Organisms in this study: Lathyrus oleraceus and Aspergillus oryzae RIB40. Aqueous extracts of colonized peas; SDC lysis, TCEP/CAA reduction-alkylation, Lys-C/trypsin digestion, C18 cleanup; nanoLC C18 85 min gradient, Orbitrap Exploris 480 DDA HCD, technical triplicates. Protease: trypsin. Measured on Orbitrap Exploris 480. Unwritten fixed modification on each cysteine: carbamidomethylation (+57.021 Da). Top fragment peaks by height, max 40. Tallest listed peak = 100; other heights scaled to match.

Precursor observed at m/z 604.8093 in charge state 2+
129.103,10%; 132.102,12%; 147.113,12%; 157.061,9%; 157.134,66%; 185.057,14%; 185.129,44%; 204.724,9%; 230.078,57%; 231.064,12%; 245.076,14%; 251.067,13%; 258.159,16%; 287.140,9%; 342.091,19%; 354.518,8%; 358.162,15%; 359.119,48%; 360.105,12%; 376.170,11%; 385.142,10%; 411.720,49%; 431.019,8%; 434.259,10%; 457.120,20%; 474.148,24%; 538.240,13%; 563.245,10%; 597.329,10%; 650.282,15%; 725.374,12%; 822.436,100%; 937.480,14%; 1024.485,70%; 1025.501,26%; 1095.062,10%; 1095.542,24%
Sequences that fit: {"LASDPQYSSIK": "99%"}
Mods: none; Chemical formula: C53H85N13O19; Theoretical neutral mass: 1207.6085 Da; Matched intensity: 52%; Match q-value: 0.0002; From protein: Thioredoxin (AO090020000504, Q2U440); Species: Aspergillus oryzae; Residues the ladder does not order: S8-I10
Assigned peaks:
822.436 y7
1024.485 y9
157.134 a2
411.720 y7++
185.129 b2
1095.542 y10
937.480 y8
147.113 y1
725.374 y6
129.103 y1-H2O
434.259 y4
563.245 int PQYSS
597.329 y5